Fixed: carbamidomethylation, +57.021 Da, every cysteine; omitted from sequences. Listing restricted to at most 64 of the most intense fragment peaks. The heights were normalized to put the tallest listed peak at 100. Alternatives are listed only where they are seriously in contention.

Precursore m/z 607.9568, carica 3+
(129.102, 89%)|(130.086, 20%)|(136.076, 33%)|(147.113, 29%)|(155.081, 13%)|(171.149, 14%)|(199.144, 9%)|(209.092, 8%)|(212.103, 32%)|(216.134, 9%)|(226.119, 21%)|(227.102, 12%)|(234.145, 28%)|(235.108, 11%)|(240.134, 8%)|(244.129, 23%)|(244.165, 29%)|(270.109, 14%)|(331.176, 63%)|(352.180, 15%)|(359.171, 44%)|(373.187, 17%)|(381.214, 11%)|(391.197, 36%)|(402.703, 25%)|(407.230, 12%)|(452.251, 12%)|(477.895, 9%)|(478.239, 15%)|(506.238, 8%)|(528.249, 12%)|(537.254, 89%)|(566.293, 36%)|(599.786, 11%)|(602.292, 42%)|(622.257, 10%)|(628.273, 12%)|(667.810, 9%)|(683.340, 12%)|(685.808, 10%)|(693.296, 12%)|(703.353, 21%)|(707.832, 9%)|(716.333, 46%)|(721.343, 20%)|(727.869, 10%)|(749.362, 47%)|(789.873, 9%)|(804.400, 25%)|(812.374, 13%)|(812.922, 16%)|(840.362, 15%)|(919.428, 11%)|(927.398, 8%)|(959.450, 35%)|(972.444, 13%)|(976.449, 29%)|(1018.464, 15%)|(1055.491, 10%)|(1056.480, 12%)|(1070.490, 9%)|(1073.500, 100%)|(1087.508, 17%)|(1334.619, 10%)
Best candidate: KDFPGGFPGDTHNAFSK [99%]
Molecular formula: C83H116N22O25
Calculated monoisotopic mass: 1820.8482 Da
Error: +0.2 ppm
Explained intensity: 71%
Protein's organism: Segatella baroniae
Peak identities:
(129.102, 89%) "y1-H2O"|(130.086, 20%) "y1-NH3"|(136.076, 33%) "none"|(147.113, 29%) "y1"|(155.081, 13%) "internal-PG"|(171.149, 14%) "none"|(199.144, 9%) "none"|(209.092, 8%) "none"|(212.103, 32%) "internal-PGG"|(216.134, 9%) "a2"|(226.119, 21%) "b2-H2O"|(227.102, 12%) "b2-NH3"|(234.145, 28%) "y2"|(235.108, 11%) "internal-FS"|(240.134, 8%) "none"|(244.129, 23%) "b2"|(244.165, 29%) "none"|(270.109, 14%) "internal-PGD"|(331.176, 63%) "none"|(352.180, 15%) "y6 2+"|(359.171, 44%) "internal-FPGG"|(373.187, 17%) "b3-H2O"|(381.214, 11%) "y3"|(391.197, 36%) "b3"|(402.703, 25%) "y7 2+"|(407.230, 12%) "none"|(452.251, 12%) "y4"|(477.895, 9%) "y14 3+"|(478.239, 15%) "none"|(506.238, 8%) "none"|(528.249, 12%) "b5-NH3"|(537.254, 89%) "y10 2+"|(566.293, 36%) "y5"|(599.786, 11%) "none"|(602.292, 42%) "b6"|(622.257, 10%) "internal-PGDTHN"|(628.273, 12%) "none"|(667.810, 9%) "y13 2+"|(683.340, 12%) "none"|(685.808, 10%) "b13 2+"|(693.296, 12%) "none"|(703.353, 21%) "y6"|(707.832, 9%) "none"|(716.333, 46%) "y14 2+"|(721.343, 20%) "none"|(727.869, 10%) "none"|(749.362, 47%) "b7"|(789.873, 9%) "y15 2+"|(804.400, 25%) "y7"|(812.374, 13%) "none"|(812.922, 16%) "none"|(840.362, 15%) "none"|(919.428, 11%) "y8"|(927.398, 8%) "none"|(959.450, 35%) "none"|(972.444, 13%) "none"|(976.449, 29%) "y9"|(1018.464, 15%) "b10"|(1055.491, 10%) "y10-H2O"|(1056.480, 12%) "y10-NH3"|(1070.490, 9%) "none"|(1073.500, 100%) "y10"|(1087.508, 17%) "none"|(1334.619, 10%) "y13"

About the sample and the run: The sample is from Segatella baroniae B14. Recorded for this sample: strain: B14; material: cells; medium: M2-B. The protease here was trypsin. The instrument was Q Exactive HF, and the fragmentation method was HCD.